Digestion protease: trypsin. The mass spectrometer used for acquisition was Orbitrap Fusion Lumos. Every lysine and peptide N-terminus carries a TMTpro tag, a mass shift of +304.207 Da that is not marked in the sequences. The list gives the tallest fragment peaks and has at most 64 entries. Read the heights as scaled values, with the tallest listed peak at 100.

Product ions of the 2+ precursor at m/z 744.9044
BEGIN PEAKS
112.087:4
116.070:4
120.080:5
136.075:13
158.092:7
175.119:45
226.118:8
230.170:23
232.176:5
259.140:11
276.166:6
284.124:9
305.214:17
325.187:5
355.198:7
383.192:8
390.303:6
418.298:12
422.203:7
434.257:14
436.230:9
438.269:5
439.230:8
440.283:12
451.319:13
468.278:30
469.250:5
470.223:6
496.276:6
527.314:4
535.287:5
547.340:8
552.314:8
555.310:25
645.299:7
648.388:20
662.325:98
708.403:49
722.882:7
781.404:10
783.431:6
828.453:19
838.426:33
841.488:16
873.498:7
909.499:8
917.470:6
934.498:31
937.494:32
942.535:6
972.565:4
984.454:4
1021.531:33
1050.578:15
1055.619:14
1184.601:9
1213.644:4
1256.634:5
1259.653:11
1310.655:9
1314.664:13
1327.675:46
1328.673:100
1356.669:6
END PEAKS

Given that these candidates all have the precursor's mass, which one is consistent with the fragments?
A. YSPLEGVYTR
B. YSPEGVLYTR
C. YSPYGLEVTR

The answer is B, YSPEGVLYTR. Matched b and y ions stand at 9 for A, 14 for B and 7 for C.

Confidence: confident
Fragment matches: 112.087 (imm. R-17), 136.075 (imm. Y), 158.092 (y1-17), 175.119 (y1), 259.140 (y2-17), 276.166 (y2), 284.124 (int(PEG)), 305.214 (tag ion), 383.192 (int(PEGV)), 422.203 (y3-17), 439.230 (y3), 440.283 (a1), 468.278 (b1), 496.276 (int(PEGVL)), 527.314 (a2), 535.287 (y4-17), 552.314 (y4), 555.310 (b2), 708.403 (y6), 781.404 (b4), 838.426 (b5), 909.499 (a6), 917.470 (y8-17), 934.498 (y8), 937.494 (b6), 1021.531 (y9), 1050.578 (b7), 1213.644 (b8)